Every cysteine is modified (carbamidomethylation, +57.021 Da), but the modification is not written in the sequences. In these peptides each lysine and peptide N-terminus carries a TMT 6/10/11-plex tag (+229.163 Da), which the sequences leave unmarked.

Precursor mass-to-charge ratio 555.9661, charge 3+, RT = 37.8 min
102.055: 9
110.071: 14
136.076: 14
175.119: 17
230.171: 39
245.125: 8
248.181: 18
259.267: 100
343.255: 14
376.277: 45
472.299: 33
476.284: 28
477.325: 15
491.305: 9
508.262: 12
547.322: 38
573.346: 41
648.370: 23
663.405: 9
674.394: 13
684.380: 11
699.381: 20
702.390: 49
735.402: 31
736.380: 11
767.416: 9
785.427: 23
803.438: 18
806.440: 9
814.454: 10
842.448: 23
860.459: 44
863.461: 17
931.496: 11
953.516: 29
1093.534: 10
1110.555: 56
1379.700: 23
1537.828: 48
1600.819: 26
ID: IETETGASTATISR 99%
Elemental formula: C66[13C]4H121N18[15N]O27 | Mass error: -1.1 ppm | Protein match: Uncharacterized protein YerC (yerC, Q7BVT7) | Residues: 62-75 | Stretches of unproven order: T11-S13
Annotated peaks:
  102.055 Imm-E
  175.119 y1
  230.171 intact tag
  245.125 y2-NH3
  343.255 b1
  472.299 b2
  476.284 y4
  547.322 y5
  573.346 b3
  648.370 y6
  674.394 a4
  684.380 b4-H2O
  702.390 b4
  735.402 y7
  785.427 b5-H2O
  803.438 b5
  806.440 y8
  842.448 b6-H2O
  860.459 b6
  863.461 y9
  931.496 b7

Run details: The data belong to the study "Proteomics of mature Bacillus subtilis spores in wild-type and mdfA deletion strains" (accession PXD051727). Source organism: Bacillus subtilis PY79. Sample conditions: strain: PY79; material: mature spores; extract: high pH reversed-phase peptide fraction; fraction: 2. Enzymatic digestion was performed using trypsin. Instrument = Orbitrap Fusion.